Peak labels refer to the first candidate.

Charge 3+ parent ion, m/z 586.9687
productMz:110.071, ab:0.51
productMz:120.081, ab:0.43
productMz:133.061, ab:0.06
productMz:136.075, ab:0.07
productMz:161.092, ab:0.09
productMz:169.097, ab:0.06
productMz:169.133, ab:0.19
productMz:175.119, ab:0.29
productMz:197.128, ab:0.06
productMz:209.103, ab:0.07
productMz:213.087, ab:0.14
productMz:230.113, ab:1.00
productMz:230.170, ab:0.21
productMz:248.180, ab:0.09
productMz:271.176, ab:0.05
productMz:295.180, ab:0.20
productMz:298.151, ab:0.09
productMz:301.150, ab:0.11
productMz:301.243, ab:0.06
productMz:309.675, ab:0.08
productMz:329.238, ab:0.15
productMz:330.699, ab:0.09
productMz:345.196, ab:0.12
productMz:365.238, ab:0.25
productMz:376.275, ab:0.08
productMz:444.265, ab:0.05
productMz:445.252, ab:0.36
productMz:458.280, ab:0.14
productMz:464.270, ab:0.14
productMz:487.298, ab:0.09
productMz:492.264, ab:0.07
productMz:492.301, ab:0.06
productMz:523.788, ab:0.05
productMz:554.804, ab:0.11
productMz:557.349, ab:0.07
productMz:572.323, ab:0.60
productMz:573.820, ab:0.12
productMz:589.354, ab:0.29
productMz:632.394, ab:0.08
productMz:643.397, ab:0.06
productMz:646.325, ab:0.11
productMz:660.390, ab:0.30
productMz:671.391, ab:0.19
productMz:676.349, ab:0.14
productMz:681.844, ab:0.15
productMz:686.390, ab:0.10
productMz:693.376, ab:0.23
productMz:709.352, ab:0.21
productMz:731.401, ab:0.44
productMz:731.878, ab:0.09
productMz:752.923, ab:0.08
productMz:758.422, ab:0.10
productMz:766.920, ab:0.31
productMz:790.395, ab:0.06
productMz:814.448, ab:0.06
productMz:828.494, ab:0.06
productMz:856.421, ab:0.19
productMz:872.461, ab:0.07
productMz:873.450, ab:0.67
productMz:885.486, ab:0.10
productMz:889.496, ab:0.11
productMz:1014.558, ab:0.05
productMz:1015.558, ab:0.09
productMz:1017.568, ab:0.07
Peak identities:
mz,ion
161.092,y2
298.151,y3
790.395,y8
329.238,b1
492.301,b2
709.352,b4
856.421,b5
646.325,b9++
681.844,b10++
301.243,a1
110.071,H immonium
120.081,F immonium
136.075,Y immonium
230.170,intact tag
Candidates, best first:
* (tmt)-VYC(cam)GFLGQHAVHAA 0.85
Formula: C77[13C]4H120N21[15N]O20S
Calculated mass: 1757.8874 Da
Share of listed intensity explained: 22%
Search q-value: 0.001
Protein: ATP-dependent 6-phosphofructokinase (DQK91_12980, A0A6P1ZFX2)
Residues: 372-385
Cleavage: one end was not made by the enzyme
Residues whose order the peaks leave open: C3-G4, G7-H9

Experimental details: In terms of species, the sample is from Oceanidesulfovibrio marinus. Experimental condition: run type: fraction series; strain: CS1; material: cells. Digested with trypsin. These are HCD spectra acquired on Q Exactive Plus.